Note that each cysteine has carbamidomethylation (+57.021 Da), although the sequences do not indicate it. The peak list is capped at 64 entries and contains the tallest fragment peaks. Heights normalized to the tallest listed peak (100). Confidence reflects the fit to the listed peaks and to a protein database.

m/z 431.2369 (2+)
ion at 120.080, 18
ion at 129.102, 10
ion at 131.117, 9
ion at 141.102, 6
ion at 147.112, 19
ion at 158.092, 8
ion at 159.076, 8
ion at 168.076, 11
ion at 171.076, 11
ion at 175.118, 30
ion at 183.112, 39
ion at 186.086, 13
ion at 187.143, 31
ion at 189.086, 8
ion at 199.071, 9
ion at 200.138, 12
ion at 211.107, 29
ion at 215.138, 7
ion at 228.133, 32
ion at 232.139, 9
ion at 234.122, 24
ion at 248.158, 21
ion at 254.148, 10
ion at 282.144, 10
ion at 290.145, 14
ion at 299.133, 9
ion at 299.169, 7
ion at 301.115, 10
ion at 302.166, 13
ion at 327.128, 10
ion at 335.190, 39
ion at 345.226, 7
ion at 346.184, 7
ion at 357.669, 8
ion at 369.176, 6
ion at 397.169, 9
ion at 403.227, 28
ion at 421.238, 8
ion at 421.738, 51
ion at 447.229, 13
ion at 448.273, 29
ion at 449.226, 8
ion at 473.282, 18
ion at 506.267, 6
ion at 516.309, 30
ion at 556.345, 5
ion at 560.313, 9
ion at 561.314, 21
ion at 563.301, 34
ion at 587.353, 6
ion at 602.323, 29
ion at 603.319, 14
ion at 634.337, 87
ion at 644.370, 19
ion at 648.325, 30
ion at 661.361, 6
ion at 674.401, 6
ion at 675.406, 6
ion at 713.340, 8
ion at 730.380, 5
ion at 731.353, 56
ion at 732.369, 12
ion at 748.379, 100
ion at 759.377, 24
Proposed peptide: LNADLSTK
Match probability: 99%
Alternatives: -
Calculated mass: 860.4603 Da
Precursor mass error: -1.3 ppm
Matched intensity: 45%
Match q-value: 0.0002
Measured neutral mass: 860.459 Da
Order not shown by the fragments: none
Peaks accounted for:
ion at 120.080, 18 [unknown]
ion at 129.102, 10 [y1-H2O]
ion at 131.117, 9 [unknown]
ion at 141.102, 6 [unknown]
ion at 147.112, 19 [y1]
ion at 158.092, 8 [internal NA-CO]
ion at 159.076, 8 [unknown]
ion at 168.076, 11 [unknown]
ion at 171.076, 11 [internal ST-H2O]
ion at 175.118, 30 [unknown]
ion at 183.112, 39 [unknown]
ion at 186.086, 13 [internal NA]
ion at 187.143, 31 [unknown]
ion at 189.086, 8 [internal ST]
ion at 199.071, 9 [unknown]
ion at 200.138, 12 [a2]
ion at 211.107, 29 [b2-NH3]
ion at 215.138, 7 [unknown]
ion at 228.133, 32 [b2]
ion at 232.139, 9 [unknown]
ion at 234.122, 24 [unknown]
ion at 248.158, 21 [y2]
ion at 254.148, 10 [unknown]
ion at 282.144, 10 [b3-NH3]
ion at 290.145, 14 [unknown]
ion at 299.133, 9 [unknown]
ion at 299.169, 7 [b3]
ion at 301.115, 10 [unknown]
ion at 302.166, 13 [unknown]
ion at 327.128, 10 [unknown]
ion at 335.190, 39 [y3]
ion at 345.226, 7 [unknown]
ion at 346.184, 7 [unknown]
ion at 357.669, 8 [unknown]
ion at 369.176, 6 [unknown]
ion at 397.169, 9 [b4-NH3]
ion at 403.227, 28 [unknown]
ion at 421.238, 8 [unknown]
ion at 421.738, 51 [unknown]
ion at 447.229, 13 [unknown]
ion at 448.273, 29 [y4]
ion at 449.226, 8 [unknown]
ion at 473.282, 18 [unknown]
ion at 506.267, 6 [unknown]
ion at 516.309, 30 [unknown]
ion at 556.345, 5 [unknown]
ion at 560.313, 9 [unknown]
ion at 561.314, 21 [unknown]
ion at 563.301, 34 [y5]
ion at 587.353, 6 [unknown]
ion at 602.323, 29 [unknown]
ion at 603.319, 14 [unknown]
ion at 634.337, 87 [y6]
ion at 644.370, 19 [unknown]
ion at 648.325, 30 [unknown]
ion at 661.361, 6 [unknown]
ion at 674.401, 6 [unknown]
ion at 675.406, 6 [unknown]
ion at 713.340, 8 [unknown]
ion at 730.380, 5 [unknown]
ion at 731.353, 56 [y7-NH3]
ion at 732.369, 12 [unknown]
ion at 748.379, 100 [y7]
ion at 759.377, 24 [unknown]

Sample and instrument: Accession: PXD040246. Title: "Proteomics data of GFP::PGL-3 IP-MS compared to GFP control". The biological source of the sample is Caenorhabditis elegans. The sample: material: embryos; treatment: heat stress (26 °C); extract: GFP-Trap immunoprecipitation. Digestion protease: trypsin. How were the spectra acquired? On Orbitrap Exploris 480, using HCD.